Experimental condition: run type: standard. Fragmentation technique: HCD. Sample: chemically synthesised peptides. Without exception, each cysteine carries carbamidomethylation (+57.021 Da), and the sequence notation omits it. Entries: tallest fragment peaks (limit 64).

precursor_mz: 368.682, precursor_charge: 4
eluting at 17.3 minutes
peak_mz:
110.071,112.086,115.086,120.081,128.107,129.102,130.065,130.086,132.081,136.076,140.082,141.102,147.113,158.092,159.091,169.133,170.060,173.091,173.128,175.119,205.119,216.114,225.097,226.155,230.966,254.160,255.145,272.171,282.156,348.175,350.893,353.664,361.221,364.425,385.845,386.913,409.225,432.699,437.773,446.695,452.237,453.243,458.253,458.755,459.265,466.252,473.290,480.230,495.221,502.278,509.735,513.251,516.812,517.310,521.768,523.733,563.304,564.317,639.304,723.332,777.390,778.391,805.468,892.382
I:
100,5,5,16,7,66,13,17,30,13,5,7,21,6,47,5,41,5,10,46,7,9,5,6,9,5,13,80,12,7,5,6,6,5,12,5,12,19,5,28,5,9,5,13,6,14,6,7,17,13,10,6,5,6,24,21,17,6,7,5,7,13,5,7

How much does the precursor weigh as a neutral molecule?
1470.699 Da, the result of (m/z minus 1.00728) times 4.

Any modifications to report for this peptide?
No.

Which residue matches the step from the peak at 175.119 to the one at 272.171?
A gap of 97.052 fits proline (P), residue mass 97.053.

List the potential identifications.
1) WGWHRGEPGHPR | 99%

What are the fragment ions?
  110.071 immonium H
  272.171 y2
  159.091 immonium W
  175.119 y1
  446.695 b7-NH3++
  521.768 y9++
  523.733 b9-NH3++
  563.304 y5
  495.221 b8-NH3++
  466.252 y4
  255.145 y2-NH3
  282.156 y5++
  216.114 a2
  453.243 y8++
  205.119 y3++
  480.230 internal-HRGE
  892.382 b7-NH3
  158.092 y1-NH3
  513.251 y9-NH3++
  353.664 b5-NH3++
  364.425 parent-NH3++++
  254.160 y2-H2O
  112.086 immonium R-NH3

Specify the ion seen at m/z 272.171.
The ion y2 gives the peak at m/z 272.171; it corresponds to the last 2 residues (PR), charge 1+.

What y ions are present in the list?
y1, y2, y3, y4, y5, y8 and y9.